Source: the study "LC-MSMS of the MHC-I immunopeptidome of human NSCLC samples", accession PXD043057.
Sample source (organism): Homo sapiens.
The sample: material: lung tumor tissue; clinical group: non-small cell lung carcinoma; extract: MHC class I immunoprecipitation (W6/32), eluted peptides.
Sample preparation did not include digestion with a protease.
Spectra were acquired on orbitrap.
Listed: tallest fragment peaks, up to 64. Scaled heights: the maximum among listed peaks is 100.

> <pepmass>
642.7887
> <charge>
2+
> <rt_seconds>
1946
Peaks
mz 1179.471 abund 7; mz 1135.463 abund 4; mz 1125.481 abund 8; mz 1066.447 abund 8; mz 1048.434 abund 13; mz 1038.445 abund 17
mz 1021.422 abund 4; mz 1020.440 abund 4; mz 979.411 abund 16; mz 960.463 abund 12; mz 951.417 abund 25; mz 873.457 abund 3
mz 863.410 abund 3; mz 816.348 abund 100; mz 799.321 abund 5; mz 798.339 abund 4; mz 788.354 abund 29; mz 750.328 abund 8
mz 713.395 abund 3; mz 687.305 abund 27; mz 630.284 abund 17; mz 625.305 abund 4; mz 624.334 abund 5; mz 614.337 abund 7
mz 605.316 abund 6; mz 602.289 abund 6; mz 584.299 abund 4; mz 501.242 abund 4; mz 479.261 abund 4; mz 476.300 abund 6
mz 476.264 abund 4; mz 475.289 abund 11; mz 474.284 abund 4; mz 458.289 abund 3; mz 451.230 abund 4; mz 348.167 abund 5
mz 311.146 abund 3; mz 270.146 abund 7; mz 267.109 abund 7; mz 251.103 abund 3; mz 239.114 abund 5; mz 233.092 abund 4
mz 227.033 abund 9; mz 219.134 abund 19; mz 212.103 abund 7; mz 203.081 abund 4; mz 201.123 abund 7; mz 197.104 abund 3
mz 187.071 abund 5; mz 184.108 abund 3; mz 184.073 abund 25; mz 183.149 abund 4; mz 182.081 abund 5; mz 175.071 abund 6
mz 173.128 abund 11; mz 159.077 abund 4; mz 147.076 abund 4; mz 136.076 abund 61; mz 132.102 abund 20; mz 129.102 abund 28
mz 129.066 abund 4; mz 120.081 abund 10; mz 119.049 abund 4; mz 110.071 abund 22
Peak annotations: 132.102 is y(1), 136.076 is imm. Y, 147.076 is SS-CO internal, 159.077 is EG-CO internal, 175.071 is SS internal, 187.071 is EG internal, 201.123 is y(2)-H2O, 219.134 is y(2), 233.092 is YS-H2O internal, 251.103 is YS internal, 501.242 is b(4), 602.289 is a(5), 630.284 is b(5), 687.305 is b(6), 788.354 is a(7), 798.339 is b(7)-H2O, 799.321 is b(7)-NH3, 816.348 is b(7), 951.417 is a(8), 979.411 is b(8), 1038.445 is a(9), 1048.434 is b(9)-H2O, 1066.447 is b(9), 1135.463 is b(10)-H2O
Putative IDs:
1) RENTEGEYSSL [0.99]
Theoretical neutral mass: 1283.5630 Da; Precursor mass error: -0.1 ppm; Share of listed intensity explained: 59%; Cleavages seen: 7 of 10; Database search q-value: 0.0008; From protein: Isocitrate dehydrogenase [NAD] subunit gamma, mitochondrial (IDH3G, P51553); Position in protein: 167-177; Species: Homo sapiens; Residues whose order the peaks leave open: R1-T4